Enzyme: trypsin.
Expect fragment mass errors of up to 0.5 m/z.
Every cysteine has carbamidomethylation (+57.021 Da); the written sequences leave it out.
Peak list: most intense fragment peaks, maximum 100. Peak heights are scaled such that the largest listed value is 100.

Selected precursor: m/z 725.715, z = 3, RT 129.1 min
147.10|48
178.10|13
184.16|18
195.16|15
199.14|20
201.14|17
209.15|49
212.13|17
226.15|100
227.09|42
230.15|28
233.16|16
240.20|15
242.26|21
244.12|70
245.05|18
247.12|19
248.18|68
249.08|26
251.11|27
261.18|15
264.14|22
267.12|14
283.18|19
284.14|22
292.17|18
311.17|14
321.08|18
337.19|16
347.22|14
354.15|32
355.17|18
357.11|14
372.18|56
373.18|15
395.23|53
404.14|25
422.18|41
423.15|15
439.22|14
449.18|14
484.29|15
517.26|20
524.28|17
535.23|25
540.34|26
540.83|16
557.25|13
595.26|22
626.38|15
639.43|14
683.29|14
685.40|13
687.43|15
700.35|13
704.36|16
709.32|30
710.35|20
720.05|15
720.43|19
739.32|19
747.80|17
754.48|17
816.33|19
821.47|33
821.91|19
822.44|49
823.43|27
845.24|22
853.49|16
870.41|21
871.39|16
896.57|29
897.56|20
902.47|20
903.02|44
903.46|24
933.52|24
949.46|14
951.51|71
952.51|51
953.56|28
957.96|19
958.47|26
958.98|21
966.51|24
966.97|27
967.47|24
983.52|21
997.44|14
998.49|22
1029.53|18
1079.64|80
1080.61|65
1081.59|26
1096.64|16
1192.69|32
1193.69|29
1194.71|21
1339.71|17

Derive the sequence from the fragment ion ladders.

Precursor record: m/z 725.715 | charge 3+ | neutral mass 2174.123 Da.

Beginning at water plus a proton (19.018), read the y ions from the C-terminus:
y1 147.10: +128.08 = K/Q
y2 248.18: +101.08 = T
y3 395.23: +147.05 = F
y4 524.28: +129.05 = E
y5 595.26: +70.98 = A
y6 709.32: +114.06 = N
y7 822.44: +113.12 = L/I
y8 951.51: +129.07 = E
y9 1079.64: +128.13 = K/Q
y10 1192.69: +113.05 = L/I
How far from the last y ion to MH+? 982.44 = a gap (residues unknown)

Start at 1.007 (a proton) and follow the b series from the N-terminus:
b2 244.12: +243.11 = a gap consistent with D + K/Q, or E + N, or G + W, or R + S
b3 372.18: +128.06 = K/Q
b4 535.23: +163.05 = Y
b? 870.41: +335.18 = a gap (residues unknown)
b? 983.52: +113.11 = L/I
b? 1096.64: +113.12 = L/I

These singly charged ions give only part of the sequence: [243.11](K/Q)Y[335.18]LL(K/Q)ELNAEFT(K/Q). I and L are not distinguished.

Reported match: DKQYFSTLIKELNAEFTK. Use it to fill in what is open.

- DK: calculated 243.122, observed 243.11
- FST: calculated 335.148, observed 335.18
Whole peptide: calculated 2174.126 Da, measured 2174.123.

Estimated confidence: 0.99
Assignments:
147.10	y(1)
226.15	b(2)-H2O
230.15	y(2)-H2O
244.12	b(2)
248.18	y(2)
354.15	b(3)-H2O
372.18	b(3)
373.18	b(3) iso1
395.23	y(3)
517.26	b(4)-H2O
524.28	y(4)
535.23	b(4)
595.26	y(5)
704.36	y(12)^2
709.32	y(6)
720.05	precursor-H2O^3
822.44	y(7)
823.43	y(7) iso1
870.41	b(7)
902.47	y(15)^2
933.52	y(8)-H2O
951.51	y(8)
952.51	y(8) iso1
966.97	y(16)^2
983.52	b(8)
1079.64	y(9)
1080.61	y(9) iso1
1096.64	b(9)
1192.69	y(10)
1193.69	y(10) iso1